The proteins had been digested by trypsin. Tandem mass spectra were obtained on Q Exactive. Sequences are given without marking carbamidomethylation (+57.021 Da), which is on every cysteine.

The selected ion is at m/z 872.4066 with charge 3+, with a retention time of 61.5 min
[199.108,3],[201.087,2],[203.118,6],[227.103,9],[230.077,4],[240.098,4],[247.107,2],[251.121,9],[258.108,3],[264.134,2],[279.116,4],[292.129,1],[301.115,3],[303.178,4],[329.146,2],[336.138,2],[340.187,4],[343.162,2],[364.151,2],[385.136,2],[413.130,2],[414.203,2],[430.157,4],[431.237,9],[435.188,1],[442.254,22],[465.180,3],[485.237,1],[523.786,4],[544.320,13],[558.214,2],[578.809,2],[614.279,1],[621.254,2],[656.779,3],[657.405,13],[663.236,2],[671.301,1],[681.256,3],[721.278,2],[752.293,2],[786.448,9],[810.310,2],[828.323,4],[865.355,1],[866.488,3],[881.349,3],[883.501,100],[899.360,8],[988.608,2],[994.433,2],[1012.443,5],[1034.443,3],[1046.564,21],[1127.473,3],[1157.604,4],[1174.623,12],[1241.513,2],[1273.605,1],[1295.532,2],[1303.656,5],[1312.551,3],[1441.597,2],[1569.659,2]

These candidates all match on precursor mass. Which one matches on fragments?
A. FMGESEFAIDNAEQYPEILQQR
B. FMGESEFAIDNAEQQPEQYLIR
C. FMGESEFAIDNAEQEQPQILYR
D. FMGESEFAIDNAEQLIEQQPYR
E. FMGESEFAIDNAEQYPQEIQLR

A, namely FMGESEFAIDNAEQYPEILQQR. b and y ions that find a matching peak: 23 for A, 16 for B, 16 for C, 16 for D and 19 for E.

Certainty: firm, 99%
Fragment assignments:
| m/z | ion |
|---|---|
| 883.501 | y7 |
| 442.254 | y7++ |
| 1046.564 | y8 |
| 544.320 | y4 |
| 657.405 | y5 |
| 1174.623 | y9 |
| 786.448 | y6 |
| 251.121 | a2 |
| 227.103 | int(PE) |
| 431.237 | y3 |
| 899.360 | b8 |
| 1012.443 | b9 |
| 1303.656 | y10 |
| 523.786 | y8++ |
| 303.178 | y2 |
| 230.077 | int(DN) |
| 430.157 | int(DNAE) |
| 279.116 | b2 |
| 240.098 | int(EQ-H2O) |
| 828.323 | b7 |
| 340.187 | int(PEI) |
| 1157.604 | y9-NH3 |
| 1127.473 | b10 |
| 301.115 | int(DNA) |
| 1312.551 | b12 |
| 199.108 | int(PE-CO) |
| 681.256 | b6 |
| 465.180 | b4 |
| 881.349 | b8-H2O |
| 258.108 | int(EQ) |
| 264.134 | int(QY-CO) |
| 994.433 | b9-H2O |
| 201.087 | int(AE) |
| 329.146 | int(AEQ) |
| 414.203 | int(AIDN) |
| 1441.597 | b13 |
| 336.138 | b3 |
| 1241.513 | b11 |
| 1295.532 | b12-NH3 |
| 578.809 | y9-H2O++ |
| 810.310 | b7-H2O |
| 364.151 | int(SEF) |
| 1569.659 | b14 |
| 343.162 | int(IDN) |
| 435.188 | int(SEFA) |
| 292.129 | int(QY) |